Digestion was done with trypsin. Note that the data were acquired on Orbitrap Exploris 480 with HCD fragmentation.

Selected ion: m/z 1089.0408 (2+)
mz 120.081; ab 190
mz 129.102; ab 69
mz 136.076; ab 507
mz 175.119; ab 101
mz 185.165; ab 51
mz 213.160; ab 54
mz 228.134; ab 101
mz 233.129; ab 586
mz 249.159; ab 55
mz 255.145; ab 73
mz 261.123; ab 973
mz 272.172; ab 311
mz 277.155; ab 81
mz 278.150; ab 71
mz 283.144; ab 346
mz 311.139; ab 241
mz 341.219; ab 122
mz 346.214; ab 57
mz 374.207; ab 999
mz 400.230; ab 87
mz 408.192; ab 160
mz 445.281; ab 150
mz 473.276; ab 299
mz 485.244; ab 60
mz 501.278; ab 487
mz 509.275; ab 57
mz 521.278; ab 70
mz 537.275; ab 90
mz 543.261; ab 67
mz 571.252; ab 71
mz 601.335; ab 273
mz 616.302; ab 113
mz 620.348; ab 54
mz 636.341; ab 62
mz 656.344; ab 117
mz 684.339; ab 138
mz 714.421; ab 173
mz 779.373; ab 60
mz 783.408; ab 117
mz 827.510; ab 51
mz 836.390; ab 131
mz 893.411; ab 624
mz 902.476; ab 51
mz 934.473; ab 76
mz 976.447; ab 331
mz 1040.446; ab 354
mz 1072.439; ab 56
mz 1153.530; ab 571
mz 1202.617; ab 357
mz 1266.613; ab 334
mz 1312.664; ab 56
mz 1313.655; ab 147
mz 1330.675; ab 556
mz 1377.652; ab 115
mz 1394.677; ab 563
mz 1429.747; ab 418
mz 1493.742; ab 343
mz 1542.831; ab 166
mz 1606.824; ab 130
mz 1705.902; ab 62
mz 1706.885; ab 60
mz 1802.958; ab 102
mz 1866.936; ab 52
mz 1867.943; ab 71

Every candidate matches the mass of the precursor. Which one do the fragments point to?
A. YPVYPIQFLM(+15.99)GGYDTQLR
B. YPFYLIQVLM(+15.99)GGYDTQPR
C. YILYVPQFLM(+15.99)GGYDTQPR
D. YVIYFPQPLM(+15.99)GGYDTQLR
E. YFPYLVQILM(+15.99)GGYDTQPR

Option E. Match counts for b and y ions: 2 for A, 16 for B, 11 for C, 4 for D and 20 for E.

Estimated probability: 0.99
Peak labels:
374.207	PYL internal
261.123	PY internal
893.411	y8
233.129	PY-CO internal
1153.530	y10
1394.677	y12
1330.675	y12-CH4SO
136.076	immonium Y
501.278	y4
1429.747	y13-CH4SO
1202.617	y11-CH4SO
1040.446	y9
283.144	a2
1493.742	y13
1266.613	y11
976.447	y9-CH4SO
272.172	y2
473.276	PYLV internal
601.335	PYLVQ internal
311.139	b2
120.081	immonium F
714.421	PYLVQI internal
1542.831	y14-CH4SO
408.192	b3
684.339	b5
836.390	y7
1606.824	y14
341.219	LVQ internal
656.344	a5
783.408	b6
1377.652	y12-NH3
616.302	y5
175.119	y1
228.134	VQ internal
400.230	y3
277.155	YL internal
255.145	y2-NH3
571.252	b4
1867.943	y16 13C
521.278	FPYL internal
543.261	a4
779.373	y6
249.159	YL-CO internal
213.160	LV internal
1866.936	y16
185.165	LV-CO internal